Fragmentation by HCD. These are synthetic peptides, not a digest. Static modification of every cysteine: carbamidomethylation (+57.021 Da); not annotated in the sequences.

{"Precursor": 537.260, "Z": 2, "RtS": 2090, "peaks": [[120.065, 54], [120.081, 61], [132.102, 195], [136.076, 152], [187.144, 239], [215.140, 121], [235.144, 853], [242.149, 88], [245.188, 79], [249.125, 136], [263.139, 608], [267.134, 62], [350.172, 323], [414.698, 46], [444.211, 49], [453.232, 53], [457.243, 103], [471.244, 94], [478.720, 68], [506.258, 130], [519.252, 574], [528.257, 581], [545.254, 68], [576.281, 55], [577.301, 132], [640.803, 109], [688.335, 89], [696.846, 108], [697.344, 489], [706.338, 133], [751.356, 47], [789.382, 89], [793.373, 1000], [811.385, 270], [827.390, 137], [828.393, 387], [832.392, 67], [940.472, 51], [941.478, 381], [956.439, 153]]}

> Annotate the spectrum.
120.065: y(1), 267.134: y(2), 811.385: y(8), 263.139: b(2), 350.172: b(3), 706.338: b(7), 249.125: y(2)-H2O, 506.258: y(5)-H2O, 577.301: y(6)-H2O, 793.373: y(8)-H2O, 956.439: y(9)-H2O, 688.335: b(7)-H2O, 789.382: b(8)-H2O, 235.144: a(2), 528.257: parent-H2O++, 120.081: F immonium, 136.076: Y immonium

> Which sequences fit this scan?
#1 VYSEAGVTFT, 0.99

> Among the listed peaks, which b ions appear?
b2, b3 and b7.

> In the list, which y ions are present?
y1, y2 and y8.

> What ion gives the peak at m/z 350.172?
The peak at m/z 350.172 belongs to b(3), i.e. the first 3 residues (VYS), charge 1+.

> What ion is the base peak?
m/z 793.373 = y(8)-H2O; the last 8 residues (SEAGVTFT), charge 1+ after loss of water.